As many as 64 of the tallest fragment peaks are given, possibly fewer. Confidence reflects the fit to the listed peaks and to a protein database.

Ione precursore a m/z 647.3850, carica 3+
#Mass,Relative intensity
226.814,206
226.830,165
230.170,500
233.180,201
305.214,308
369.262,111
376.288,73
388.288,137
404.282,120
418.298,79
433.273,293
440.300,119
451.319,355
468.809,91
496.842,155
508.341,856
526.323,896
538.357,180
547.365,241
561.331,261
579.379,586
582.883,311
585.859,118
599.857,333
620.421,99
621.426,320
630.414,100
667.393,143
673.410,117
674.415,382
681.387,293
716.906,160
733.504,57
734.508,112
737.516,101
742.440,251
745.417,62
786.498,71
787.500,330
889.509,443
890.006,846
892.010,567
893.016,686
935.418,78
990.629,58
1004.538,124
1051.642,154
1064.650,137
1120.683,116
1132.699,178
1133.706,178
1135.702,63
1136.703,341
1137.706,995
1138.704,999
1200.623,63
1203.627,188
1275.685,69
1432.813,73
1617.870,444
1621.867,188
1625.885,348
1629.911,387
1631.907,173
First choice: (+304.21)-K(+304.21)AQDFYAGK(+304.21) (secure)
Modified residues: a TMTpro tag on the N-terminus, a TMTpro tag on K1 and a TMTpro tag on K9
Formula: C71[13C]21H145N15[15N]6O23
Calculated mass: 1939.1349 Da
Error: -0.9 ppm
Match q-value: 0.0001
Protein match: ABC-type dipeptide/oligopeptide/nickel transport systems (oppA, Q6MLN5)
Precursor neutral mass: 1939.133 Da
Residues whose order the peaks leave open: A2-Q3
Explained peaks:
ion	m/z
b4 2+	526.323
y2	508.341
y3	579.379
y5	889.509
y1	451.319
b5 2+	599.857
whole tag	305.214
b6 2+	681.387
y4	742.440
y8	1203.627
b7 2+	716.906
b4	1051.642
y6	1004.538
b1 2+	369.262
b1	737.516
b3 2+	468.809
b7	1432.813
b8 2+	745.417

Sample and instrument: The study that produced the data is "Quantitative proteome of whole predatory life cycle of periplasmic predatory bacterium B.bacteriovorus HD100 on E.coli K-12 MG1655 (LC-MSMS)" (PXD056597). The sample comes from Bdellovibrio bacteriovorus HD100. Sample conditions: strain: HD100 and K-12 MG1655; material: cell pellet; genotype: wild type; medium: Ca/HEPES buffer. Proteolysis was carried out with trypsin. Measured on Orbitrap Fusion Lumos.